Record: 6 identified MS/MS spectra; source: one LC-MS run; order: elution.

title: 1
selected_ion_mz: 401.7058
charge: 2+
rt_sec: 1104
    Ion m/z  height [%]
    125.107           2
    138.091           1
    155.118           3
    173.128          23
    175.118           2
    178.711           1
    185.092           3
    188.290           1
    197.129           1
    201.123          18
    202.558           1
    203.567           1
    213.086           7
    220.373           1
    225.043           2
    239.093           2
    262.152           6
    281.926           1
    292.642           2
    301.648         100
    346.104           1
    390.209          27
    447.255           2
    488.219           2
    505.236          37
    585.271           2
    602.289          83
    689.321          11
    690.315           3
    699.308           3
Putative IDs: {"LSPDQSR": 0.99}
Modified residues: none
Protein: Ras-related protein Rab-7b (RAB7B, Q96AH8)
Taxon: Homo sapiens
Observed mass: 801.397 Da
Assignments: 175.118 -> y1 | 262.152 -> y2 | 390.209 -> y3 | 505.236 -> y4 | 602.289 -> y5 | 301.648 -> y5++ | 689.321 -> y6 | 201.123 -> b2 | 292.642 -> y5-H2O++ | 173.128 -> a2 | 185.092 -> internal-SP | 213.086 -> internal-PD

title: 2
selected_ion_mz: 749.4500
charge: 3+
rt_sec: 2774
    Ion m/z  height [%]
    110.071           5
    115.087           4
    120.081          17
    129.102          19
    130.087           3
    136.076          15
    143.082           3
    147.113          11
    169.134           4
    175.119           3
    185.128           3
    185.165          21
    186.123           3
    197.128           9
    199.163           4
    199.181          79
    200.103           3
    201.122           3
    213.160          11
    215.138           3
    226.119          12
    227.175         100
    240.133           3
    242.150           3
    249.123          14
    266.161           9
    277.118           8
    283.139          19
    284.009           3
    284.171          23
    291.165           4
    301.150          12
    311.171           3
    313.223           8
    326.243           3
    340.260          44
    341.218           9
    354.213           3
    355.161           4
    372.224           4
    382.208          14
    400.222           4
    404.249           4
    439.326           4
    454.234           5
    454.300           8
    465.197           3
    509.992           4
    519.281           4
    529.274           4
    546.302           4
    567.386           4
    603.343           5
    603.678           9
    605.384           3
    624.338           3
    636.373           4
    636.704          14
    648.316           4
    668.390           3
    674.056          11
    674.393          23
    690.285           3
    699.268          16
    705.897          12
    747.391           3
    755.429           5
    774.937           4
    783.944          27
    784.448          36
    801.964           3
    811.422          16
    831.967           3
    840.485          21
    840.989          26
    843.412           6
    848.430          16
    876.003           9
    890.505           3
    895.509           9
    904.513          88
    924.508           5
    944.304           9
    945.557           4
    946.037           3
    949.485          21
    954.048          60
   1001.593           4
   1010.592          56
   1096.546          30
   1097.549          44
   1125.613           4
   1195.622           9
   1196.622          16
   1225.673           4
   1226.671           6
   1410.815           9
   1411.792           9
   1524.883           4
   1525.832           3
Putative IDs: {"LIIVGAIGVGKTSLLHQYVHK": 0.99}
Modified residues: none
Protein: Ras-related protein Rab-7b (RAB7B, Q96AH8)
Taxon: Homo sapiens
Observed mass: 2245.328 Da
Assignments: 147.113 -> y1 | 284.171 -> y2 | 546.302 -> y4 | 811.422 -> y6 | 924.508 -> y7 | 1225.673 -> y10 | 705.897 -> y12++ | 755.429 -> y13++ | 783.944 -> y14++ | 840.485 -> y15++ | 876.003 -> y16++ | 904.513 -> y17++ | 954.048 -> y18++ | 1010.592 -> y19++ | 227.175 -> b2 | 340.260 -> b3 | 439.326 -> b4 | 567.386 -> b6 | 605.384 -> b13++ | 129.102 -> y1-H2O | 130.087 -> y1-NH3 | 266.161 -> y2-H2O | 529.274 -> y4-NH3 | 668.390 -> y11-H2O++ | 774.937 -> y14-H2O++ | 831.967 -> y15-NH3++ | 895.509 -> y17-H2O++ | 1001.593 -> y19-H2O++ | 199.181 -> a2 | 185.128 -> internal-AI | 185.165 -> internal-IV-CO | 186.123 -> internal-GK | 201.122 -> internal-SL | 213.160 -> internal-IV | 242.150 -> internal-GAI | 326.243 -> internal-IIV | 341.218 -> internal-IVGA | 110.071 -> immonium H | 136.076 -> immonium Y | 784.448 -> y14++ iso1 | 840.989 -> y15++ iso1 | 1226.671 -> y10 iso1

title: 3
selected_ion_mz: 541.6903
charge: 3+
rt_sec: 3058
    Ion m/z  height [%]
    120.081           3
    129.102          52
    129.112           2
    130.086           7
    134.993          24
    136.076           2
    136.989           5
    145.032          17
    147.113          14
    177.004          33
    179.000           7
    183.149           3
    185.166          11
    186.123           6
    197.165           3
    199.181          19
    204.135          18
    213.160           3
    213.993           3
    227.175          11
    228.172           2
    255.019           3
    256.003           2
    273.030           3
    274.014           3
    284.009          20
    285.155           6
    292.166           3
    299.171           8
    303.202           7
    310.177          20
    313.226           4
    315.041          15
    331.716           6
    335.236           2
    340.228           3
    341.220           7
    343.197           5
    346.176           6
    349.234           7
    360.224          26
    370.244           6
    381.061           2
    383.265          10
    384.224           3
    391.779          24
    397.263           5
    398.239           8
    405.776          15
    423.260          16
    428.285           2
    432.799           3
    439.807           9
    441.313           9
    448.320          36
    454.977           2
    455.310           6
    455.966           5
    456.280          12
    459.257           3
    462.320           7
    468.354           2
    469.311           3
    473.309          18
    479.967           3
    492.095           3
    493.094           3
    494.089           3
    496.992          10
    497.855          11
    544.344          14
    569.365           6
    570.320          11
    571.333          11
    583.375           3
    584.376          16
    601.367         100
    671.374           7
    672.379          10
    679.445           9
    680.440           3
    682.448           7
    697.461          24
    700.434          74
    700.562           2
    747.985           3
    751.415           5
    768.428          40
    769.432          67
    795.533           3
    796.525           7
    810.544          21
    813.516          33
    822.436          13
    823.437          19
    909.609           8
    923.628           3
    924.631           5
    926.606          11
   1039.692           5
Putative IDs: {"KVDLKLIIVGAIGVGK": 0.99}
Modified residues: none
Protein: Ras-related protein Rab-7b (RAB7B, Q96AH8)
Taxon: Homo sapiens
Observed mass: 1622.049 Da
Assignments: 147.113 -> y1 | 204.135 -> y2 | 303.202 -> y3 | 360.224 -> y4 | 473.309 -> y5 | 544.344 -> y6 | 601.367 -> y7 | 700.434 -> y8 | 813.516 -> y9 | 926.606 -> y10 | 1039.692 -> y11 | 747.985 -> y15++ | 228.172 -> b2 | 343.197 -> b3 | 456.280 -> b4 | 584.376 -> b5 | 697.461 -> b6 | 349.234 -> b6++ | 810.544 -> b7 | 405.776 -> b7++ | 923.628 -> b8 | 462.320 -> b8++ | 129.102 -> y1-H2O | 130.086 -> y1-NH3 | 186.123 -> y2-H2O | 679.445 -> b6-H2O | 680.440 -> b6-NH3 | 340.228 -> b6-H2O++ | 397.263 -> b7-NH3++ | 428.285 -> a4 | 299.171 -> internal-GAIG | 341.220 -> internal-IVGA | 383.265 -> internal-IIVG | 468.354 -> internal-LKLI

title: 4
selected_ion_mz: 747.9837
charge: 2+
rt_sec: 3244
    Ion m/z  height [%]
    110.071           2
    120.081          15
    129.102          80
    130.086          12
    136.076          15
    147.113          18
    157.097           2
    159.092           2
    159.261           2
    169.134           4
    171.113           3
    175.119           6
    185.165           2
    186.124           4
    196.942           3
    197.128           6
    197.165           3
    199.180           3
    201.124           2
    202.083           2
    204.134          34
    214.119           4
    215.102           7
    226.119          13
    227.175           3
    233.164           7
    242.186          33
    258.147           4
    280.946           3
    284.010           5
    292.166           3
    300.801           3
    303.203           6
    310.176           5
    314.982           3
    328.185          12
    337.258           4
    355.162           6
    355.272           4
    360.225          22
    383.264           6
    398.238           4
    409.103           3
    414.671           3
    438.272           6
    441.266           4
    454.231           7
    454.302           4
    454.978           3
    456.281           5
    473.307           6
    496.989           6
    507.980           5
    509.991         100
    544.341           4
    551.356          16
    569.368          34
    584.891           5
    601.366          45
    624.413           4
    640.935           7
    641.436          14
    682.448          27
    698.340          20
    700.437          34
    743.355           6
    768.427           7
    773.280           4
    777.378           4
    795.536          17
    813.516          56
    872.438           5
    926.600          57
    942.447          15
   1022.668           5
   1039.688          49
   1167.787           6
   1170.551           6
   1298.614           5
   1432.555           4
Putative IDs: {"VDLKLIIVGAIGVGK": 0.99}
Modified residues: none
Protein: Ras-related protein Rab-7b (RAB7B, Q96AH8)
Taxon: Homo sapiens
Observed mass: 1493.953 Da
Assignments: 147.113 -> y1 | 204.134 -> y2 | 303.203 -> y3 | 360.225 -> y4 | 473.307 -> y5 | 544.341 -> y6 | 601.366 -> y7 | 700.437 -> y8 | 813.516 -> y9 | 926.600 -> y10 | 1039.688 -> y11 | 1167.787 -> y12 | 640.935 -> y13++ | 215.102 -> b2 | 328.185 -> b3 | 456.281 -> b4 | 569.368 -> b5 | 682.448 -> b6 | 795.536 -> b7 | 1022.668 -> b10 | 129.102 -> y1-H2O | 130.086 -> y1-NH3 | 186.124 -> y2-H2O | 310.176 -> b3-H2O | 438.272 -> b4-H2O | 551.356 -> b5-H2O | 157.097 -> internal-VG | 171.113 -> internal-IG | 199.180 -> internal-LI-CO | 214.119 -> internal-GVG | 227.175 -> internal-LI | 242.186 -> internal-LK | 355.272 -> internal-LKL | 383.264 -> internal-IIVG

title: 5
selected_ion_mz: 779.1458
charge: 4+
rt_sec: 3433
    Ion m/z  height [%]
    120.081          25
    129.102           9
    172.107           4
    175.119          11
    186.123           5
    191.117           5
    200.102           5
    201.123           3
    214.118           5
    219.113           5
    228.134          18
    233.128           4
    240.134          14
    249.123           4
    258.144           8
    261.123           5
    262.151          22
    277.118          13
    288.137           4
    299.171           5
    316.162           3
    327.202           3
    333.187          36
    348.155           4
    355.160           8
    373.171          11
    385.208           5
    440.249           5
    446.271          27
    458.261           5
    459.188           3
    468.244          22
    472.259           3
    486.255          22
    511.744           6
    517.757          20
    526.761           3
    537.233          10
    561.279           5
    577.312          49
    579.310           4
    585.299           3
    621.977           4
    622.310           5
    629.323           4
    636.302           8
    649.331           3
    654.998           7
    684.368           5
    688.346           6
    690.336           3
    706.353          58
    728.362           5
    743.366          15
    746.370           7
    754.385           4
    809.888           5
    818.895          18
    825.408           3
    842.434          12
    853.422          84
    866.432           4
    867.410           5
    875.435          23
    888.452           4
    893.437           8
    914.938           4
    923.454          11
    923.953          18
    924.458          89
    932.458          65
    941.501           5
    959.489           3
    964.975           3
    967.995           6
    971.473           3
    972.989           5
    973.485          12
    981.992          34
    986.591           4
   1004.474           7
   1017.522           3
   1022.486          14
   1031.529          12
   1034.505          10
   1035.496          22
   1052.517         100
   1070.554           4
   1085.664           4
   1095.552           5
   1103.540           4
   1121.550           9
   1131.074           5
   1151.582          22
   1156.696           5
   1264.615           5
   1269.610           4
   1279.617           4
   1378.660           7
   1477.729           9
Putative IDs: {"EKDIPYFEVSAKNDINVVQAFEMLASR": 0.99}
Modified residues: none
Protein: Ras-related protein Rab-7b (RAB7B, Q96AH8)
Taxon: Homo sapiens
Observed mass: 3112.554 Da
Assignments: 175.119 -> y1 | 262.151 -> y2 | 333.187 -> y3 | 446.271 -> y4 | 577.312 -> y5 | 706.353 -> y6 | 853.422 -> y7 | 924.458 -> y8 | 1052.517 -> y9 | 526.761 -> y9++ | 1151.582 -> y10 | 258.144 -> b2 | 373.171 -> b3 | 486.255 -> b4 | 746.370 -> b6 | 893.437 -> b7 | 1022.486 -> b8 | 511.744 -> b8++ | 1121.550 -> b9 | 561.279 -> b9++ | 1279.617 -> b11 | 818.895 -> b14++ | 875.435 -> b15++ | 932.458 -> b16++ | 621.977 -> b16+++ | 981.992 -> b17++ | 654.998 -> b17+++ | 1031.529 -> b18++ | 1095.552 -> b19++ | 1131.074 -> b20++ | 754.385 -> b20+++ | 316.162 -> y3-NH3 | 688.346 -> y6-H2O | 1034.505 -> y9-H2O | 1035.496 -> y9-NH3 | 517.757 -> y9-H2O++ | 240.134 -> b2-H2O | 355.160 -> b3-H2O | 468.244 -> b4-H2O | 728.362 -> b6-H2O | 1004.474 -> b8-H2O | 1103.540 -> b9-H2O | 809.888 -> b14-H2O++ | 866.432 -> b15-H2O++ | 923.454 -> b16-H2O++ | 923.953 -> b16-NH3++ | 972.989 -> b17-H2O++ | 973.485 -> b17-NH3++ | 458.261 -> a4 | 172.107 -> internal-QA-CO | 186.123 -> internal-NV-CO | 191.117 -> internal-AF-CO | 200.102 -> internal-QA | 214.118 -> internal-NV | 219.113 -> internal-AF | 228.134 -> internal-IN | 233.128 -> internal-PY-CO | 249.123 -> internal-FE-CO | 261.123 -> internal-PY | 277.118 -> internal-FE | 299.171 -> internal-VQA | 327.202 -> internal-INV | 348.155 -> internal-AFE | 537.233 -> internal-PYFE | 636.302 -> internal-PYFEV | 120.081 -> immonium F | 622.310 -> b16+++ iso1

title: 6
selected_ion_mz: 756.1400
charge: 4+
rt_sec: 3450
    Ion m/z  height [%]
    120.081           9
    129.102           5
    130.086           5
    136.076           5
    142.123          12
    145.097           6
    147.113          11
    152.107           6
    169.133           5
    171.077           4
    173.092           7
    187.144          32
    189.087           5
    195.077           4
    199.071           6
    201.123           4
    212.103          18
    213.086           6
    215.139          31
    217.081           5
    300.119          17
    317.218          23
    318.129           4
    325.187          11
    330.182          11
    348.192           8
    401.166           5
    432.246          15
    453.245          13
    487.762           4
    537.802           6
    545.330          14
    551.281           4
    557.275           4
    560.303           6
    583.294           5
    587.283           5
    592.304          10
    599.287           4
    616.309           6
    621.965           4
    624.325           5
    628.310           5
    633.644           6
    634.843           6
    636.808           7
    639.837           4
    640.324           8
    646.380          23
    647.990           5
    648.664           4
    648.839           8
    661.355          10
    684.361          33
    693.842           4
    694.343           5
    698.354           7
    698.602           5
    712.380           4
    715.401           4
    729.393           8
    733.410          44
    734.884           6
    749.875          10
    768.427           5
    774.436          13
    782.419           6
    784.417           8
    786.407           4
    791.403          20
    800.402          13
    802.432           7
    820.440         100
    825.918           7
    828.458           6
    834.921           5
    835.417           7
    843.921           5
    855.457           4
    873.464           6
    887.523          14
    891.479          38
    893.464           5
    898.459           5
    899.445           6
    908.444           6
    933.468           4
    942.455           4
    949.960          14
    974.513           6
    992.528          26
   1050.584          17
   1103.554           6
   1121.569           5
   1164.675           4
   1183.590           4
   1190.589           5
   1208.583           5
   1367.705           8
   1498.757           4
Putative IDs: {"LTPNLQYIVMHSIAMTSETASSTIDGLK": 0.90}
Modified residues: none
Protein: Rab proteins geranylgeranyltransferase component A 1 (CHM, P24386)
Taxon: Homo sapiens
Observed mass: 3020.531 Da
Assignments: 147.113 -> y1 | 317.218 -> y3 | 432.246 -> y4 | 545.330 -> y5 | 646.380 -> y6 | 733.410 -> y7 | 820.440 -> y8 | 891.479 -> y9 | 992.528 -> y10 | 1121.569 -> y11 | 215.139 -> b2 | 129.102 -> y1-H2O | 130.086 -> y1-NH3 | 715.401 -> y7-H2O | 802.432 -> y8-H2O | 873.464 -> y9-H2O | 974.513 -> y10-H2O | 487.762 -> y10-H2O++ | 1103.554 -> y11-H2O | 1190.589 -> y12-H2O | 782.419 -> b14-H2O++ | 898.459 -> b16-H2O++ | 187.144 -> a2 | 145.097 -> internal-TA-CO | 171.077 -> internal-TS-H2O | 173.092 -> internal-TA | 189.087 -> internal-TS | 199.071 -> internal-SE-H2O | 201.123 -> internal-SI | 212.103 -> internal-PN | 217.081 -> internal-SE | 300.119 -> internal-TSE-H2O | 318.129 -> internal-TSE | 325.187 -> internal-PNL | 453.245 -> internal-PNLQ | 616.309 -> internal-PNLQY | 729.393 -> internal-PNLQYI | 136.076 -> immonium Y

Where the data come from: The sample analysed here came from Homo sapiens. The protease used was trypsin. Tandem mass spectra were obtained by HCD.